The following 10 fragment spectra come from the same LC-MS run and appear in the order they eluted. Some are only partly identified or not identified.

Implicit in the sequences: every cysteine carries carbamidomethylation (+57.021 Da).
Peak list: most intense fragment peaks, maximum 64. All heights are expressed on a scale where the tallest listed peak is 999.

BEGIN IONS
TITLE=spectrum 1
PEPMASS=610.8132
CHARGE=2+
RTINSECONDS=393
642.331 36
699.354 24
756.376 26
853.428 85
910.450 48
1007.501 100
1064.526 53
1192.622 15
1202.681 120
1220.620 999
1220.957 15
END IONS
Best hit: (fo)-KGPGPGGPGGAGGAR
Conf.: fairly high, 90%
Calculated mass: 1219.6058 Da
Taxon: Mus musculus
Residues whose order the peaks leave open: P8-R15
Ion assignments: precursor = 1220.620 | y13 = 1007.501 | y11 = 853.428 | y14 = 1064.526 | y12 = 910.450 | y8 = 642.331 | y10 = 756.376 | y9 = 699.354

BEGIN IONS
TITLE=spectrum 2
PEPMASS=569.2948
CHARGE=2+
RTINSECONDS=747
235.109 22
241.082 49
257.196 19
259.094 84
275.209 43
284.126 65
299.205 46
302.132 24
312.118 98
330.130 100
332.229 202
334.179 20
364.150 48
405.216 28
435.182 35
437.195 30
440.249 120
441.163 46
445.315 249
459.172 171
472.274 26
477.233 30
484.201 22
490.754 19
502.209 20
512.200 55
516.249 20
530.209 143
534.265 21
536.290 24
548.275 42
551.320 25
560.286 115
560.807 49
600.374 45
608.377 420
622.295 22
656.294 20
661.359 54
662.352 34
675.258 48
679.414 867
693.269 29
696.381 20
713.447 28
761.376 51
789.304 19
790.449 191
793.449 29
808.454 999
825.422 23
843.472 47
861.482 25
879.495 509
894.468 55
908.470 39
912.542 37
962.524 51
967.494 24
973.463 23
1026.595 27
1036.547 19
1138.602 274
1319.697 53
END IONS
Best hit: (fo)-ETAEAYLGKK
Conf.: fairly high, 85%
Calculated mass: 1136.5714 Da
Taxon: Mus musculus
Residues whose order the peaks leave open: E1-T2
Ion assignments: y7 = 808.454 | y6 = 679.414 | y8 = 879.495 | y5 = 608.377 | y4 = 445.315 | y3 = 332.229 | y7-H2O = 790.449 | b4 = 459.172 | b5 = 530.209 | y8(2+) = 440.249 | precursor-H2O(2+) = 560.286 | b3 = 330.130 | b3-H2O = 312.118 | b2 = 259.094 | b5-H2O = 512.200 | y9-H2O = 962.524 | b2-H2O = 241.082 | b6-H2O = 675.258 | internal EAY = 364.150 | b4-H2O = 441.163 | y2 = 275.209 | internal EAYL = 477.233 | b6 = 693.269 | internal AYLG = 405.216 | y8-H2O = 861.482 | a3 = 302.132 | b9-H2O = 973.463 | internal AY = 235.109 | internal YLG = 334.179 | y2-H2O = 257.196

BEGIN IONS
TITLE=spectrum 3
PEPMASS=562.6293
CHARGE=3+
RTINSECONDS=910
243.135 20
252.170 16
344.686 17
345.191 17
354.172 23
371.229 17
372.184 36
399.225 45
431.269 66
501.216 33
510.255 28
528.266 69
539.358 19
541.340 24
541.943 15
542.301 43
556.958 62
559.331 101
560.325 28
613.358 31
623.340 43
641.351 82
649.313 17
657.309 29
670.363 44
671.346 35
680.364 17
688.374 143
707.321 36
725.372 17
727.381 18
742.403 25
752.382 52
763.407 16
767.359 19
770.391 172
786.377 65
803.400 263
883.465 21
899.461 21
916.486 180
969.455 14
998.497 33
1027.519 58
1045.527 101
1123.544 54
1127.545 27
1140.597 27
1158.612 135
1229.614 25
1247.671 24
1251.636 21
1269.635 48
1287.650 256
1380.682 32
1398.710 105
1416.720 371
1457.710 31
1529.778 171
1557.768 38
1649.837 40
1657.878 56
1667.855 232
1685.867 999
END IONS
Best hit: (fo)-KLEELELDEQQRK
Conf.: fairly high, 90%
Calculated mass: 1684.8632 Da
Taxon: Mus musculus
Residues whose order the peaks leave open: L2-E3, Q11-K13
Ion assignments: precursor = 1685.867 | y6 = 803.400 | y10 = 1287.650 | y7 = 916.486 | b6 = 770.391 | y12 = 1529.778 | y5 = 688.374 | y9 = 1158.612 | y4 = 559.331 | y8 = 1045.527 | b5 = 641.351 | b4 = 528.266 | y3 = 431.269 | y6-NH3 = 786.377 | precursor-NH3(3+) = 556.958 | y8-H2O = 1027.519 | b6-H2O = 752.382 | y10-H2O = 1269.635 | b3 = 399.225 | y5-H2O = 670.363 | y4-NH3 = 542.301 | b5-H2O = 623.340 | y5-NH3 = 671.346 | b8 = 998.497 | internal EELE = 501.216 | a5 = 613.358 | b4-H2O = 510.255 | b9 = 1127.545 | y9-H2O = 1140.597 | a6 = 742.403 | y7-NH3 = 899.461 | internal LE = 243.135 | y5(2+) = 344.686 | a3 = 371.229 | b2-H2O = 252.170

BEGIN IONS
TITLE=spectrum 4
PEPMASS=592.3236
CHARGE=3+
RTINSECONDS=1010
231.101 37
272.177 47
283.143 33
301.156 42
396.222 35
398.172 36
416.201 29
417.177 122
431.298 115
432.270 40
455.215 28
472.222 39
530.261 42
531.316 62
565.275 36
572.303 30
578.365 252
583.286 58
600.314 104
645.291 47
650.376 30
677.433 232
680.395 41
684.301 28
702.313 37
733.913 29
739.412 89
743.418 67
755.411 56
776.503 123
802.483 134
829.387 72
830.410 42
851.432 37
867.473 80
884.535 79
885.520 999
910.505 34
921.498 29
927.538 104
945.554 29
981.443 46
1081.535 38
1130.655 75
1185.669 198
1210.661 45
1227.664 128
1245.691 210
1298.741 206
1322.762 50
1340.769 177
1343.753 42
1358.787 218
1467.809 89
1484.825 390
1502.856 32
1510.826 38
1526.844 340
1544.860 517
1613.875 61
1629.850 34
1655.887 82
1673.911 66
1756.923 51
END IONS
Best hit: unknown

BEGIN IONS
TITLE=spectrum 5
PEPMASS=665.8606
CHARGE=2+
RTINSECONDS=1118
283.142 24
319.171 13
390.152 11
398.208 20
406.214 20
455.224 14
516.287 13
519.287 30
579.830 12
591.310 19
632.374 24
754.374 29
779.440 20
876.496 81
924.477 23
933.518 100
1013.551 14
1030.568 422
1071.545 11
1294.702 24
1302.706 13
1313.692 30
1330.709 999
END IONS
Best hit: (fo)-SGKPGPFLLSGSR
Conf.: medium, 80%
Not ruled out: S(fo)GKPGPFLLSGSR, very low, 5%
Taxon: Mus musculus
Ion assignments under the best match: precursor = 1330.709 | y10 = 1030.568 | y9 = 933.518 | y8 = 876.496 | y5 = 519.287 | y6 = 632.374 | b3-H2O = 283.142 | b4 = 398.208 | y7 = 779.440 | y10-NH3 = 1013.551 | b5 = 455.224 | y3 = 319.171 | y11(2+) = 579.830

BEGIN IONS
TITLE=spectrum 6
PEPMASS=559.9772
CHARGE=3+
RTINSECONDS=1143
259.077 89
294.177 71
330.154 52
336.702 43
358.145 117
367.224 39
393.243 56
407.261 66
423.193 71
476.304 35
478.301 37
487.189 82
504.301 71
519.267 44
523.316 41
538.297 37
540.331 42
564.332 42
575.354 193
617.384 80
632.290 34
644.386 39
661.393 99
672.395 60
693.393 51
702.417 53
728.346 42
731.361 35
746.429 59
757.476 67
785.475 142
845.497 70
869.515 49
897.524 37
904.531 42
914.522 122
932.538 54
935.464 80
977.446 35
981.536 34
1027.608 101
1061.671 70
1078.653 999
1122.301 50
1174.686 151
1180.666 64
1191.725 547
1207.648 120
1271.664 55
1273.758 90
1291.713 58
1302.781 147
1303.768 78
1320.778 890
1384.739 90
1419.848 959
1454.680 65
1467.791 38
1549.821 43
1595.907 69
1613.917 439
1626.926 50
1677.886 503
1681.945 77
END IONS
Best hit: (pyro)-EM(ox)VELPLRHPALFK
Conf.: fairly high, 90%
Calculated mass: 1676.9072 Da
Taxon: Mus musculus
Residues whose order the peaks leave open: E1-M2, P6-H9, F13-K14
Ion assignments: y9 = 1078.653 | y12 = 1419.848 | y11 = 1320.778 | y10 = 1191.725 | y5 = 575.354 | y10-NH3 = 1174.686 | y11-H2O = 1302.781 | b3 = 358.145 | b12 = 1384.739 | b2 = 259.077 | b4 = 487.189 | y11-NH3 = 1303.768 | y2 = 294.177 | internal PLRH = 504.301 | y3 = 407.261 | internal PLRHPA = 672.395 | b11 = 1271.664 | a3 = 330.154 | y4 = 478.301

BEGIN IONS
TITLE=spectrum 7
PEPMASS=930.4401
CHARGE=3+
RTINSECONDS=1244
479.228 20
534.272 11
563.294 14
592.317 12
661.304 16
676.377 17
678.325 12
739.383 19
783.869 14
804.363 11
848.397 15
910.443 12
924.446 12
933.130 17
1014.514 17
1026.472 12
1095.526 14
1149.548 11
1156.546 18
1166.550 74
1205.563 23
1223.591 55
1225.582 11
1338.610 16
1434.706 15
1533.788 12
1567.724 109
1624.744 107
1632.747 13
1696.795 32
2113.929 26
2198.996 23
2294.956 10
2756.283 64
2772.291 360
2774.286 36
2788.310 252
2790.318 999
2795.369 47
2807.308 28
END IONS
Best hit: HTGPGILSM(ox)ANAGPNTNGS(-h2o)QFFICTAK
Conf.: very low, 20%
Not ruled out: HTGPGILSM(ox)ANAGPNT(-h2o)NGSQFFICTAK, very low, 15%
Ion assignments under the best match: b12 = 1166.550 | b13 = 1223.591 | y20 = 2113.929 | b13-H2O = 1205.563 | y4 = 479.228 | y6 = 739.383 | b7 = 676.377 | y8 = 1014.514 | y12-NH3 = 1338.610 | b15 = 1434.706 | b11 = 1095.526 | b6 = 563.294 | y14(2+) = 783.869 | b17-NH3 = 1632.747 | y12(2+) = 678.325 | y5 = 592.317 | precursor-H2O(3+) = 924.446 | b9 = 910.443 | b12-NH3 = 1149.548

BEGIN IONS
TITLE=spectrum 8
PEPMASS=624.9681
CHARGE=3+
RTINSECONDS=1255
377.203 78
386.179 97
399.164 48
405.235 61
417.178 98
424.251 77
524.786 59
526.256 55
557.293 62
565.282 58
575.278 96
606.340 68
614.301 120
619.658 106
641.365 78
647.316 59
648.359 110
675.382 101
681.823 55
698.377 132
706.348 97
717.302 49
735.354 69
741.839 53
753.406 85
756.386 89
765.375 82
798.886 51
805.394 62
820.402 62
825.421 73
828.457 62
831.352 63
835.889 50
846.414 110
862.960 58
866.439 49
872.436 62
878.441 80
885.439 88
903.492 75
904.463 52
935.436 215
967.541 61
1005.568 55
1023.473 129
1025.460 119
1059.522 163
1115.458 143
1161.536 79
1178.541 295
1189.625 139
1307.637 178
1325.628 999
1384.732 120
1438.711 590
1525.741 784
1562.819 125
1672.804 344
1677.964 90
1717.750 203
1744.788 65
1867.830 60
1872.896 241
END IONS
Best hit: EAFSLFDKDGDGTIT(fo)TK
Conf.: low, 45%
Not ruled out: EAFSLFDKDGDGTITT(fo)K, low, 40%
Ion assignments under the best match: y12 = 1325.628 | y14 = 1525.741 | y13 = 1438.711 | y15 = 1672.804 | y11 = 1178.541 | precursor = 1872.896 | y9 = 935.436 | y6 = 648.359 | b4-H2O = 417.178 | y11-NH3 = 1161.536 | y3 = 377.203 | y16(2+) = 872.436 | y8 = 820.402

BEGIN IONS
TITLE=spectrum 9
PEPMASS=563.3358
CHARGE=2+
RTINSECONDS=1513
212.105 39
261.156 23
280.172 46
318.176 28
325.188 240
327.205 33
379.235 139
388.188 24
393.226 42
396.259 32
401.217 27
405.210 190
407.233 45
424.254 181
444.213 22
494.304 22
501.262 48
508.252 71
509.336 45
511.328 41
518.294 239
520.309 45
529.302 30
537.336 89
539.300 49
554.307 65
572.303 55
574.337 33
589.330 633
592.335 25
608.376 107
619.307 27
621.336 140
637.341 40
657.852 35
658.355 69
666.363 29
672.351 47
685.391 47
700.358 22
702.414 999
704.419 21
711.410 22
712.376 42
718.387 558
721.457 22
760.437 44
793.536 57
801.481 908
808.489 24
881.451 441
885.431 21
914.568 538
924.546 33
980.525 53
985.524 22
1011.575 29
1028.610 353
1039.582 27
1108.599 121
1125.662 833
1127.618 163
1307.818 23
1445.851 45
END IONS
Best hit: PNIVIALSGNK
Conf.: high, 99%
Calculated mass: 1124.6554 Da
Taxon: Mus musculus
Residues whose order the peaks leave open: N10-K11
Ion assignments: y7 = 702.414 | y8 = 801.481 | precursor = 1125.662 | y6 = 589.330 | y9 = 914.568 | y10 = 1028.610 | b3 = 325.188 | y5 = 518.294 | y4 = 405.210 | b4 = 424.254 | b6 = 608.376 | b5 = 537.336 | y6-NH3 = 572.303 | y5-NH3 = 501.262 | y7-NH3 = 685.391 | b4-NH3 = 407.233 | b5-NH3 = 520.309 | b2 = 212.105 | internal NIV = 327.205 | a4 = 396.259 | y10-NH3 = 1011.575 | y3 = 318.176 | y4-NH3 = 388.188 | b8 = 808.489 | y2 = 261.156 | b7 = 721.457

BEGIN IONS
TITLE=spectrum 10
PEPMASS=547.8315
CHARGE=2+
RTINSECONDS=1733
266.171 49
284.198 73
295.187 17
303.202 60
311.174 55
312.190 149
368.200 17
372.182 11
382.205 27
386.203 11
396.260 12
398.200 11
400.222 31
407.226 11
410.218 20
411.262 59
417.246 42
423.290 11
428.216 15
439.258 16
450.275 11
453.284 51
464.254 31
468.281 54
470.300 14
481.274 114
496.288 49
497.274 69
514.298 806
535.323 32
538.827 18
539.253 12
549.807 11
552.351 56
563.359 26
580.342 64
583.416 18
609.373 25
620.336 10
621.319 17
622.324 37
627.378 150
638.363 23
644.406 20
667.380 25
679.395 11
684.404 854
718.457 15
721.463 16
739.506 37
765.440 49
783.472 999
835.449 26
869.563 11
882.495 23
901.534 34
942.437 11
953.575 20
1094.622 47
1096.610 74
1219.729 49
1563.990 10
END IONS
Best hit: (fo)-IGIVGLPNVGK
Conf.: fairly high, 90%
Calculated mass: 1093.6495 Da
Taxon: Mus musculus
Residues whose order the peaks leave open: G2-I3, V9-K11
Ion assignments: y8 = 783.472 | y7 = 684.404 | y5 = 514.298 | y6 = 627.378 | b3 = 312.190 | a3 = 284.198 | y5-NH3 = 497.274 | y3 = 303.202 | b4 = 411.262 | b5 = 468.281 | y4 = 417.246 | y4-NH3 = 400.222 | internal GLPN = 382.205 | b6-H2O = 563.359 | y7-NH3 = 667.380 | y10 = 953.575 | precursor-H2O(2+) = 538.827 | b5-H2O = 450.275

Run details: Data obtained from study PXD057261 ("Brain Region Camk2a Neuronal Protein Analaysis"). Sampled organism(s): Mus musculus. Sample conditions: extract: BONCAT-labelled protein enrichment (DBCO beads). Protease used: trypsin. Mass spectrometer used: timsTOF Pro.